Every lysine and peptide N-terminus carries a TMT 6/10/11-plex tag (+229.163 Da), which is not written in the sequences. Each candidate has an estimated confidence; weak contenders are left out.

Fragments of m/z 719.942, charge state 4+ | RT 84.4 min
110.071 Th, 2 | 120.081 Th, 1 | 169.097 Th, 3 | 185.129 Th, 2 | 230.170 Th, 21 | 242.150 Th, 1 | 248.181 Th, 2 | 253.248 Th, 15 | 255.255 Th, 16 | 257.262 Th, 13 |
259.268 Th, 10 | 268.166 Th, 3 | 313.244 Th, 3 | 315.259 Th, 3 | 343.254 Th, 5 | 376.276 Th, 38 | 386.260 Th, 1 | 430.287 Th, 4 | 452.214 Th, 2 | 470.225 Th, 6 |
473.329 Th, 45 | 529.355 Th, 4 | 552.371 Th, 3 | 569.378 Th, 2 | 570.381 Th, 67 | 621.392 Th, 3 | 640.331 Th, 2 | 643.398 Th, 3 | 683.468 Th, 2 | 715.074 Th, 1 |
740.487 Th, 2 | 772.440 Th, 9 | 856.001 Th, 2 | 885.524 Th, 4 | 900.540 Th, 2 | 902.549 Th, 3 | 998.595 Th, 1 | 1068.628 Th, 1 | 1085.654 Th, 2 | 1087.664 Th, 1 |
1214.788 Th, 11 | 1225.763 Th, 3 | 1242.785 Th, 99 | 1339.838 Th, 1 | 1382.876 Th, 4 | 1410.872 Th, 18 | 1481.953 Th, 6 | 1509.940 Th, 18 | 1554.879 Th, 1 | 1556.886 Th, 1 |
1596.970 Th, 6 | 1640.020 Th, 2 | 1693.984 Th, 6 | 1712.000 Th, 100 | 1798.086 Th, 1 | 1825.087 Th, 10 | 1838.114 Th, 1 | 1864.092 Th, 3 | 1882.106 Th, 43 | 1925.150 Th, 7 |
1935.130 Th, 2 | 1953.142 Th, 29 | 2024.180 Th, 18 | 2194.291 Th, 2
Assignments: 376.276: y1 +K; 473.329: y2 +P; 570.381: y3 +P; 683.468: y4 +L; 740.487: y5 +G; 343.254: b1 +L; 430.287: b2 +S; 529.355: b3 +V; 643.398: b4 +N; 772.440: b5 +E; 885.524: b6 +L; 1242.785: b7 +K; 1339.838: b8 +P; 1410.872: b9 +A; 1509.940: b10 +V; 1596.970: b11 +S; 1712.000: b12 +D; 1825.087: b13 +I; 1882.106: b14 +G; 1953.142: b15 +A; 2024.180: b16 +A; 2194.291: b18 +LG; 552.371: y3-H2O; 1225.763: b7-NH3; 1693.984: b12-H2O; 1864.092: b14-H2O; 1935.130: b15-H2O; 315.259: a1; 1214.788: a7; 1382.876: a9; 1481.953: a10; 1925.150: a15; 169.097: internal PA; 185.129: internal AL; 242.150: internal IGA; 268.166: internal PAV; 470.225: internal PAVSD; 230.170: cleaved tag
Best match: LSVNELKPAVSDIGAALGLPPK (99%)
PTMs: only the fixed ones
Formula: C123[13C]12H229N28[15N]3O36
Monoisotopic mass: 2875.7355 Da
Share of listed intensity explained: 87%
Bond coverage: 21 of 21
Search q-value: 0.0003
Protein match: EF-hand domain-containing protein (KIW84_074077, A0A9D4VT33)
Observed mass: 2875.739 Da

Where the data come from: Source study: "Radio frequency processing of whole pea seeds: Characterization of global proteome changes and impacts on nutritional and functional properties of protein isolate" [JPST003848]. The sample derives from Lathyrus oleraceus subsp. oleraceus. Recorded for this sample: material: seed protein isolate. The digestion used trypsin. Spectra from Q Exactive.